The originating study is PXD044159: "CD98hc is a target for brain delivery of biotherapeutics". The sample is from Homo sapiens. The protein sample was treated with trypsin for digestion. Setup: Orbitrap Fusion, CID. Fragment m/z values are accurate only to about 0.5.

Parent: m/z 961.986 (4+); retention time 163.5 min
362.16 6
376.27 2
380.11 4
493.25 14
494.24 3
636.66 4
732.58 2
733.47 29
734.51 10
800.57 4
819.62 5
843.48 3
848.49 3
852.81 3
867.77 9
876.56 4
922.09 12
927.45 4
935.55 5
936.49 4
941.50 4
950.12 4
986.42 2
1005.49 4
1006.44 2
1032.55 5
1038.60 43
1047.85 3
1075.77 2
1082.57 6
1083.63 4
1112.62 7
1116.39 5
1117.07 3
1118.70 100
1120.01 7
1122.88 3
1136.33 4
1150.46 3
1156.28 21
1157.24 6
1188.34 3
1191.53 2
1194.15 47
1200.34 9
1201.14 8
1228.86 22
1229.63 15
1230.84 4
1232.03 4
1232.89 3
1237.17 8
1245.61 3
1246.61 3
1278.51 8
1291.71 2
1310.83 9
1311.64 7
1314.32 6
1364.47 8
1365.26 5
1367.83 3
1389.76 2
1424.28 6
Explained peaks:
376.27 y1
733.47 y4
848.49 y5
935.55 y6
1082.57 y7
1245.61 y8
1200.34 y18²⁺
1228.86 y19²⁺
1156.28 y29³⁺
380.11 b3
493.25 b4
1005.49 b9
1118.70 b10
1389.76 b13
950.12 b18²⁺
922.09 b25³⁺
1038.60 b28³⁺
362.16 b3-H2O
867.77 b24³⁺ or b17-H2O²⁺
494.24 b4 M+1
734.51 y4 M+1
1006.44 b9 M+1
1083.63 y7 M+1
1246.61 y8 M+1
Possible sequences: {"HELLPSVNDITAVGPAHFYATNDHYFSDPFLK[+229.1629]": 0.99}
PTMs: a TMT 6/10/11-plex tag on K32
Theoretical neutral mass: 3843.9100 Da
Matched intensity: 58%
Backbone bonds with an ion: 13 of 31
From protein: Serum paraoxonase/arylesterase 2 (PON2, Q15165)
Location: 160-191
Organism: Homo sapiens